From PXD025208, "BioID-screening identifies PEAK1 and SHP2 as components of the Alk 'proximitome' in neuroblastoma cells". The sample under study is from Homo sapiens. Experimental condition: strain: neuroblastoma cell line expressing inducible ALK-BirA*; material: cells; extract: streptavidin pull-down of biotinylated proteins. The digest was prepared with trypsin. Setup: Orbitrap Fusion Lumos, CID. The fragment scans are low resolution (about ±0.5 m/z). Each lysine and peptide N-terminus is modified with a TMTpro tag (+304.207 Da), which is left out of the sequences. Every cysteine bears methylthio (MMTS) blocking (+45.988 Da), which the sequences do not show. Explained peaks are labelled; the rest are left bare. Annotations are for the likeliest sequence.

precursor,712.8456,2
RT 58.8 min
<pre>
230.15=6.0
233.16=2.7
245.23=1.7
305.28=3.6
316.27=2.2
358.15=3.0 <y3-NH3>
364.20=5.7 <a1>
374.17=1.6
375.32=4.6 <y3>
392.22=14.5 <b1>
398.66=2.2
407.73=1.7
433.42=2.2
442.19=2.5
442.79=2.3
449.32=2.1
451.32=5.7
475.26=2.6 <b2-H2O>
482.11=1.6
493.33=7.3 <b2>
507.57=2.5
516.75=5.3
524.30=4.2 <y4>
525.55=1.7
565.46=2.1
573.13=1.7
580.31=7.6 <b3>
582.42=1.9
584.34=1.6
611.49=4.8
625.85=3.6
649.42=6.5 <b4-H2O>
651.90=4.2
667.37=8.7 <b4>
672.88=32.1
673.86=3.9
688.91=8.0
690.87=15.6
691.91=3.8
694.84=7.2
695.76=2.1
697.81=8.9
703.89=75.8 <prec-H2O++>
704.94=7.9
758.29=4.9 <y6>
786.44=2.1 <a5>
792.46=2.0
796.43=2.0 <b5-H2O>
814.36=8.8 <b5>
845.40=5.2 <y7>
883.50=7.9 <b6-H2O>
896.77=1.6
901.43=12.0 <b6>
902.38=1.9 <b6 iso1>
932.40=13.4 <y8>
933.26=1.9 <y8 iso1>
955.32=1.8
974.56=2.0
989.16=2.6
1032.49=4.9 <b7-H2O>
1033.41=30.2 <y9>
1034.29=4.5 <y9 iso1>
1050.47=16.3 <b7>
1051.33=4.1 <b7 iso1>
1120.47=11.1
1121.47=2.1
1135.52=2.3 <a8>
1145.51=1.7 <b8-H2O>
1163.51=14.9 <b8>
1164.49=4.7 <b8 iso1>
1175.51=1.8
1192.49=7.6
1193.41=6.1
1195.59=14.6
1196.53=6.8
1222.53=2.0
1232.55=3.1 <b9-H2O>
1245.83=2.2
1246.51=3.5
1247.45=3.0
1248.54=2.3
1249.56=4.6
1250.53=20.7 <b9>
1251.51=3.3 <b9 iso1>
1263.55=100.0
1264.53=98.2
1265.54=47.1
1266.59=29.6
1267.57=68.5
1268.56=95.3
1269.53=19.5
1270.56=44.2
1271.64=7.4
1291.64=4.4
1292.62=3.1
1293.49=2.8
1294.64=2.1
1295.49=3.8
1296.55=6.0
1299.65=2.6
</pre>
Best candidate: STSSFSCLSR
Chance of being right: 99%
Modified residues: only the fixed ones | Molecular formula: C52[13C]7H98N14[15N]2O20S2 | Theoretical neutral mass: 1423.6760 Da | Precursor error: +0.4 ppm | Share of listed intensity explained: 29% | Bonds covered: 9 of 9 | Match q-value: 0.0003 | From protein: Keratin, type II cytoskeletal 2 epidermal (KRT2, P35908) | Protein's organism: Homo sapiens | Order not fixed by the main ion series: none